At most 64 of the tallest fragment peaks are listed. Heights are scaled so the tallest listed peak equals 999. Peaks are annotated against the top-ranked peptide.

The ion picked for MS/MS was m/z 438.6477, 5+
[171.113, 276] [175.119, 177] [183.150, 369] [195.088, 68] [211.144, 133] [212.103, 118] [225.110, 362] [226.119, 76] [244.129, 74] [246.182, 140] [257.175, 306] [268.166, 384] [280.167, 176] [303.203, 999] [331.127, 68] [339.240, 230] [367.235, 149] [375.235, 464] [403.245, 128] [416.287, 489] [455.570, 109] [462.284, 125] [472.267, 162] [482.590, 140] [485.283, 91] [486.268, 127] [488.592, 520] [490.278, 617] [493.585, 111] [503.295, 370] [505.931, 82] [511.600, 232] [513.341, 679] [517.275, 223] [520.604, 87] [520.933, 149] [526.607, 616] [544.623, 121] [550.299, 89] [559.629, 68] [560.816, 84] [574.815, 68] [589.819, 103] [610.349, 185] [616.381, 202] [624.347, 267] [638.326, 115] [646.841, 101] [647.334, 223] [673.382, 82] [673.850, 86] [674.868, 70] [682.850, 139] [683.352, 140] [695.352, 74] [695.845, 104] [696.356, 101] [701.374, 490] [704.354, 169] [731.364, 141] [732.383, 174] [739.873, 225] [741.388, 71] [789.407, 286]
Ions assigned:
* 246.18 = y2
* 303.20 = y3
* 416.29 = y4
* 513.34 = y5
* 257.18 = y5++
* 171.11 = b2
* 624.35 = b11++
* 674.87 = b12++
* 732.38 = b13++
* 488.59 = b13+++
* 789.41 = b14++
* 526.61 = b14+++
* 559.63 = b15+++
* 268.17 = PIG internal
* 331.13 = TDN internal
* 367.24 = VPIG internal
Interpretation: VADKQIRIEGHTDNVPIGVK
Chance of being right: 90%
Precursor mass error: +2.6 ppm; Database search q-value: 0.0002; Source protein: OmpA-like domain-containing protein (NITMOv2_2507, A0A0K2GD97); Neutral mass: 2188.202 Da; Residues whose order the peaks leave open: V1-A2, D3-H11, V19-K20
Probably mixed in: RVFSPNLQTVR/3 at m/z 439.59, with y1 175.12, y3 375.24, b3 403.25, b4 490.28, y4 503.30, y5 616.38, b6 701.37

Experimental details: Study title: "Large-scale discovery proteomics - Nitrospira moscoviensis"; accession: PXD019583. The sample comes from Nitrospira moscoviensis. Experimental condition: strain: M-1; genome: NZ_CP011801.1; material: cells; medium: NOB mineral salts medium with nitrite; setting: membrane bioreactor, steady state; extract: membrane protein fraction (DDM solubilised). The proteins underwent trypsin digestion. The spectra were recorded on Q Exactive.